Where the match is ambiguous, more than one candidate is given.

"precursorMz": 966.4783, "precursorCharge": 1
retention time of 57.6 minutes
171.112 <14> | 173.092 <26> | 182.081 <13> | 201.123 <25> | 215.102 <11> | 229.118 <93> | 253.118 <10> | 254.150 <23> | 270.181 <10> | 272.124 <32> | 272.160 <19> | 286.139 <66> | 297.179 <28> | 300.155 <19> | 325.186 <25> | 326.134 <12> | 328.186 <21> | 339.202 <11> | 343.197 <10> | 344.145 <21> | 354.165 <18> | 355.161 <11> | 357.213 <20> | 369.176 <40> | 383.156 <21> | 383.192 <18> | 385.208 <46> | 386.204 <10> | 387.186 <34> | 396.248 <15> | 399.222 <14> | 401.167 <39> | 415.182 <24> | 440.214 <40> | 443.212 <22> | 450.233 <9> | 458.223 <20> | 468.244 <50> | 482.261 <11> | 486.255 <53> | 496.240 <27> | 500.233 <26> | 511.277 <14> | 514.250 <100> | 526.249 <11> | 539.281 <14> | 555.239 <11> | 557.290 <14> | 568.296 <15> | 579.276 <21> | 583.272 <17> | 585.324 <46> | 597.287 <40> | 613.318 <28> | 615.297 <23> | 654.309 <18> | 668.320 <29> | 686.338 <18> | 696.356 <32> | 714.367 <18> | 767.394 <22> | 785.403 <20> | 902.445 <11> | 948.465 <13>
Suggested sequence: EVDGLTAYV (uncertain, 60%) / VEVDGLTAY (outside chance, 25%)
Different peptides fit this precursor.
Observed mass: 965.471 Da
Peak assignments under the best match:
* 201.123 = a(2)
* 229.118 = b(2)
* 254.150 = int(GLT-H2O)
* 272.124 = int(VDG)
* 272.160 = int(GLT)
* 286.139 = int(DGL)
* 343.197 = int(GLTA)
* 344.145 = b(3)
* 383.156 = b(4)-H2O
* 385.208 = int(VDGL)
* 387.186 = int(DGLT)
* 401.167 = b(4)
* 486.255 = a(5)
* 496.240 = b(5)-H2O
* 514.250 = b(5)
* 597.287 = b(6)-H2O
* 615.297 = b(6)
* 668.320 = b(7)-H2O
* 686.338 = b(7)
* 948.465 = precursor-H2O

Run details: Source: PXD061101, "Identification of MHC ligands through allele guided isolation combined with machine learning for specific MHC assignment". In terms of species, the sample is from Homo sapiens. Sample conditions: strain: LP-1; material: cell line MHC class I immunopeptides; extract: 50% acetonitrile C18 elution. Protease digestion: not performed. Fragmentation was carried out by HCD, with Q Exactive as the instrument.